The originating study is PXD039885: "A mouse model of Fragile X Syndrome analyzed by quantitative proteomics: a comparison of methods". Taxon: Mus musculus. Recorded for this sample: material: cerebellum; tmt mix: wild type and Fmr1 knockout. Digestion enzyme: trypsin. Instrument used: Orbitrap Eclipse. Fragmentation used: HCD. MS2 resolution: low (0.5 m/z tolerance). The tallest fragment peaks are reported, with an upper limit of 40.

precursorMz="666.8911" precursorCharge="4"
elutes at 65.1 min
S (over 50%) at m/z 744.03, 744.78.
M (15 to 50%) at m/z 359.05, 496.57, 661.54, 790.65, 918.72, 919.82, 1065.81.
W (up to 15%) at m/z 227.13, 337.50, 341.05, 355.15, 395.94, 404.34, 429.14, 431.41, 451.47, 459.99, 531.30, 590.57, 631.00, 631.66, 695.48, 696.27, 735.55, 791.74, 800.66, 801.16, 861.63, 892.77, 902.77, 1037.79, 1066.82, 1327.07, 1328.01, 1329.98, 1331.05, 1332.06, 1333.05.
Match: [TMTpro]-VWAEAGFLPEAELLNLRK[TMTpro]
Confidence: 99%
Alternative assignments: none
PTMs: a TMTpro tag on the N-terminus and a TMTpro tag on K18
Formula: C112[13C]14H200N26[15N]4O32
Calculated monoisotopic mass: 2663.5296 Da
Precursor error: +2.1 ppm
Share of listed intensity explained: 60%
Bonds covered: 12 of 17
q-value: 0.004
Organism: Mus musculus
Measured neutral mass: 2663.535 Da
Specificity: one end was not made by the enzyme
Annotated peaks:
- b4++, 395.94
- b1, 404.34
- b5++, 431.41
- y1, 451.47
- b6++, 459.99
- y10+++, 496.57
- y6++, 531.30
- b2, 590.57
- y8++, 631.00
- b3, 661.54
- y9++, 695.48
- y10++, 744.03
- b4, 790.65
- y11++, 800.66
- b5, 861.63
- y13++, 902.77
- b6, 918.72
- b6 13C, 919.82
- a7, 1037.79
- b7, 1065.81
- b7 13C, 1066.82